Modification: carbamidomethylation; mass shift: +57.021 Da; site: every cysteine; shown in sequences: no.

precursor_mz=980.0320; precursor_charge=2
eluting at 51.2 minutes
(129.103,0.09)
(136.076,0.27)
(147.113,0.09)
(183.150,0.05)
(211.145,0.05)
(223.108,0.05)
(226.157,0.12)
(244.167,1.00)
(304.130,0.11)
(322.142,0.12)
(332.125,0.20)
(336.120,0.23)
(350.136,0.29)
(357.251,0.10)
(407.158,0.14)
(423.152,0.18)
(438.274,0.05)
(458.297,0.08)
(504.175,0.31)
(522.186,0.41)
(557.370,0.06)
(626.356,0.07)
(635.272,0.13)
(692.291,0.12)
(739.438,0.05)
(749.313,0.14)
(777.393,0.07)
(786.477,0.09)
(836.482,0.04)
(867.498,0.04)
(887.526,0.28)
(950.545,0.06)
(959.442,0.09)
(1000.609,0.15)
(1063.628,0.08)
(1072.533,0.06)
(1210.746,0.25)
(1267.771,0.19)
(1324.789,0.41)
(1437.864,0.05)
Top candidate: (+42.01)-GSYGDLGGPIITTQVTIPK
Confidence in the match: near certain
Competing matches: n/a
Formula: C88H143N21O29
Error: +6.8 ppm
Cleavages seen: 14 of 18
Source protein: Heterogeneous nuclear ribonucleoprotein K (HNRNPK, P61978)
Location: 378-396
Order not shown by the fragments: G1-Y3, P9-I10, T13-Q14
Peak identities:
- 147.113: y1 +K
- 244.167: y2 +P
- 357.251: y3 +I
- 458.297: y4 +T
- 557.370: y5 +V
- 786.477: y7 +TQ
- 887.526: y8 +T
- 1000.609: y9 +I
- 1210.746: y11 +PI
- 1267.771: y12 +G
- 1324.789: y13 +G
- 1437.864: y14 +L
- 350.136: b3 +(+42.01)-GSY
- 407.158: b4 +G
- 522.186: b5 +D
- 635.272: b6 +L
- 692.291: b7 +G
- 749.313: b8 +G
- 1072.533: b11 +PII
- 129.103: y1-H2O
- 226.157: y2-H2O
- 332.125: b3-H2O
- 504.175: b5-H2O
- 322.142: a3
- 183.150: internal PI-CO
- 211.145: internal PI
- 336.120: internal YGD
- 423.152: internal SYGD
- 136.076: Imm-Y

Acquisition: The sample was taken from Homo sapiens. Protease used: trypsin. Which fragmentation method? HCD.